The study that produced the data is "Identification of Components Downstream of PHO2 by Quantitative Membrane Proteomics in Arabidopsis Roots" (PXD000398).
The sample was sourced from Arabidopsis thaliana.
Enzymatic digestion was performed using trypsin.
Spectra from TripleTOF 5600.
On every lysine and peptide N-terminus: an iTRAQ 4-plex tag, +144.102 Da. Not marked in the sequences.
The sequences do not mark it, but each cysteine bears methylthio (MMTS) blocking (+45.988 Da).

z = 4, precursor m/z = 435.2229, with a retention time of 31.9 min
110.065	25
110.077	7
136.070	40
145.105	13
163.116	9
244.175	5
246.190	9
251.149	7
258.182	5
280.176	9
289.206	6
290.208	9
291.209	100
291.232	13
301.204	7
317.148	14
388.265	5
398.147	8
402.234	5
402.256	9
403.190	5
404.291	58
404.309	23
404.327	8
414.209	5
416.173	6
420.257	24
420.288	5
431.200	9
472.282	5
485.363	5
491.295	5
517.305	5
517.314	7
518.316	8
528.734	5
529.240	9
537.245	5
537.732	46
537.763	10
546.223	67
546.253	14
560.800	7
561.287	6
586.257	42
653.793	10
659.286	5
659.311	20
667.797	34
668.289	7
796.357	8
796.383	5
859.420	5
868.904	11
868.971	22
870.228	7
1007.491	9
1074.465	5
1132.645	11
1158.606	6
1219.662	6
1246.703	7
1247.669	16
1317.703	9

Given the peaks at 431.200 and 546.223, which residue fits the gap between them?
The spacing comes out at 115.023. That corresponds to aspartate (D), residue mass 115.027.

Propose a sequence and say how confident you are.
GDNDLHYDPYIK (confidence 99%)

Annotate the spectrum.
y2 (404.29); b3 (431.20); b8-H2O 2+ (528.73); int. DLHY (529.24); b8 2+ (537.73); b4 (546.22); b9 2+ (586.26); b10-NH3 2+ (659.29); b5 (659.31); b10 2+ (667.80); b6 (796.38); b8 (1074.47)